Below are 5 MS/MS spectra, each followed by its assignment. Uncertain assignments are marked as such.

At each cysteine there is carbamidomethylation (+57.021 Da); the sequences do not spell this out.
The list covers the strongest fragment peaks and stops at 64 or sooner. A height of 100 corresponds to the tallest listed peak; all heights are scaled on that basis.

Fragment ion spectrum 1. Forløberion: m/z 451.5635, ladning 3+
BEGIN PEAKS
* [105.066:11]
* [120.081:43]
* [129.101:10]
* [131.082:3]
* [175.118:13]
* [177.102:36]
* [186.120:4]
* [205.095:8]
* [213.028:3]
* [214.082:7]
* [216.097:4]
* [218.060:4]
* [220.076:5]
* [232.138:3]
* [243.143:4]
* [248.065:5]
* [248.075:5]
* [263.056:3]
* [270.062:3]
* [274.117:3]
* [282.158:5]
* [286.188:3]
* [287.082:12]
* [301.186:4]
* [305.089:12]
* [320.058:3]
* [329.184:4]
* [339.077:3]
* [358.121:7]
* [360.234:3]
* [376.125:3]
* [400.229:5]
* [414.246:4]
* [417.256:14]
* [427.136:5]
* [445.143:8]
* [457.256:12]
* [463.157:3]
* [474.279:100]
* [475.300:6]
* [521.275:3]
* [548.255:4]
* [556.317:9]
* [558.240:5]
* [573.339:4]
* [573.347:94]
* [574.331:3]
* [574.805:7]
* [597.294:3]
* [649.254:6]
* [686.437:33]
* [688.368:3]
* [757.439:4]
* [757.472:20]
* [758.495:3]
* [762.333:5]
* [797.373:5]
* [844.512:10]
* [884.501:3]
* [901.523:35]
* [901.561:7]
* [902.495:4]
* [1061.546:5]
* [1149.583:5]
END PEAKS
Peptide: GFSCGSAIVGGGKR
Match confidence: 99%
Mods: only the fixed ones
Mass error: +1.5 ppm
Backbone bonds with an ion: 11 of 13
Annotation:
ion	m/z
y1	175.12
y3	360.23
y4	417.26
y5	474.28
y6	573.35
y7	686.44
y8	757.47
y9	844.51
y10	901.52
y11	1061.55
y12(2+)	574.81
b2	205.10
y2-NH3	286.19
y4-NH3	400.23
y5-NH3	457.26
y6-NH3	556.32
y9-NH3(2+)	414.25
y10-NH3	884.50
b3-H2O	274.12
b8-H2O	762.33
a2	177.10
internal GSA	216.10
internal CG	218.06
internal GGK	243.14
internal SCG-H2O	287.08
internal SCG	305.09
internal GSAI	329.18
immonium F	120.08

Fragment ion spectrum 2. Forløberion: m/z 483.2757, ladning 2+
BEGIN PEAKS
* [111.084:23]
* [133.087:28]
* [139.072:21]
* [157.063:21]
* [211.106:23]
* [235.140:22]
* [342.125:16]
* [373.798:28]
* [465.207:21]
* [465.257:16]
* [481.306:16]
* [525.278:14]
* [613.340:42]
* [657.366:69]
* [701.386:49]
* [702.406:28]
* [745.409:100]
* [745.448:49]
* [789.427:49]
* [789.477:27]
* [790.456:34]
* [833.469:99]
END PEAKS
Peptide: not identified

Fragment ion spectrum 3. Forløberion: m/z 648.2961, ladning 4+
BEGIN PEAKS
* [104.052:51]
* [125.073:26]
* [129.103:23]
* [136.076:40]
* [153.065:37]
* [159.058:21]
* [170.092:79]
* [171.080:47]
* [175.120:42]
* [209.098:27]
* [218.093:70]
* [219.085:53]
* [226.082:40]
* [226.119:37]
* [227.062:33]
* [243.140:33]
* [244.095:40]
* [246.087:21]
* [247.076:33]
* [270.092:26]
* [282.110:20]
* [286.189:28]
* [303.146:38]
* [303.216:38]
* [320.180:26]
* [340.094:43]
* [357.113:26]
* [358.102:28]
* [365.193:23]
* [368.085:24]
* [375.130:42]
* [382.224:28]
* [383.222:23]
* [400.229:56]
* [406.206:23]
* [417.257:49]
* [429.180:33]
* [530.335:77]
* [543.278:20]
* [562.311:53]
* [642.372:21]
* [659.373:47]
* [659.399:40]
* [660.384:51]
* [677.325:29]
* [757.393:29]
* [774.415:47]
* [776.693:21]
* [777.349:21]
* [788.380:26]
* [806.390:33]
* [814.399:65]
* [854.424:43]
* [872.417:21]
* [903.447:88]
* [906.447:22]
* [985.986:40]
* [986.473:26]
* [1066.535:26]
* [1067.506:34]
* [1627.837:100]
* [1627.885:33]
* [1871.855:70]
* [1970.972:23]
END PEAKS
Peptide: no peptide assigned

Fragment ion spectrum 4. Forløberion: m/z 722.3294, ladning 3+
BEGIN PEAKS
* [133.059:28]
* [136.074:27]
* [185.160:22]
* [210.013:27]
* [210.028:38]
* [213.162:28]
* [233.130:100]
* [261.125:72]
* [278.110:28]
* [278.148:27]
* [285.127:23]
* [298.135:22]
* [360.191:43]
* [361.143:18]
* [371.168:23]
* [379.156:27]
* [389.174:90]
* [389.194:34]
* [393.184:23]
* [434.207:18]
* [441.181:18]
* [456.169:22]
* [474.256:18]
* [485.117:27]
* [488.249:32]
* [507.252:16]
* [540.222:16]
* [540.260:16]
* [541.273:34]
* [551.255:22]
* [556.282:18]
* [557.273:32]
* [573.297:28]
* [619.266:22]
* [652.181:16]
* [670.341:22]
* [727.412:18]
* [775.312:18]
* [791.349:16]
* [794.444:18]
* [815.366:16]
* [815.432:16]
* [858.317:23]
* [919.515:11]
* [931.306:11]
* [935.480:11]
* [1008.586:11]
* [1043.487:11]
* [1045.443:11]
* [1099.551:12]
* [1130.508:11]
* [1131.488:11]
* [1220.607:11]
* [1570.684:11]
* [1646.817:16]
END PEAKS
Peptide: unknown

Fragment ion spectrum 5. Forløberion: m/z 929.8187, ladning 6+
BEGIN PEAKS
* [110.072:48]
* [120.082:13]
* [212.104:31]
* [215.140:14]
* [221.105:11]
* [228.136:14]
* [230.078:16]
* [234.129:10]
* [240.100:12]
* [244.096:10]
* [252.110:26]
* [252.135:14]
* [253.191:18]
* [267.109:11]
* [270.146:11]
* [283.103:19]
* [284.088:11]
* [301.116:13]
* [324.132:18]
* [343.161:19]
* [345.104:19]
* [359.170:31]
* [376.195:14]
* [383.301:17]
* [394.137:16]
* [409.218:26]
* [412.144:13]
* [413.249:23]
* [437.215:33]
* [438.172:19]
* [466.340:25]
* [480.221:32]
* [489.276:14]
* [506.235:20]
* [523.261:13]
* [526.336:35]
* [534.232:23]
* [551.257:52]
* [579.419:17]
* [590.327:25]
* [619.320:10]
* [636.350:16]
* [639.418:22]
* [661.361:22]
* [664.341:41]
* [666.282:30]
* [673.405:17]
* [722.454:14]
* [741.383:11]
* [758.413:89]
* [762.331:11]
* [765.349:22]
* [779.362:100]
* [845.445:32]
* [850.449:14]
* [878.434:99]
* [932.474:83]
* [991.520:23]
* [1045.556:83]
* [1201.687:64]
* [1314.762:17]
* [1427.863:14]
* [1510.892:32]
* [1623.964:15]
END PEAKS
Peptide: none found

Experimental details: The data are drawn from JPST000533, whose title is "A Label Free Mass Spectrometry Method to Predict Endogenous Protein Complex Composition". The sample was taken from Arabidopsis thaliana. Protein correlation profiling of native soluble leaf extracts from Arabidopsis to predict the composition of endogenous protein complexes. RuBisCO-depleted cytosol-enriched extracts from two biological replicates were separated by size exclusion and ion exchange chromatography, and each fraction was analysed by label-free LC-MS/MS; elution profiles were clustered to predict complexes. The peptides come from proteins digested with trypsin.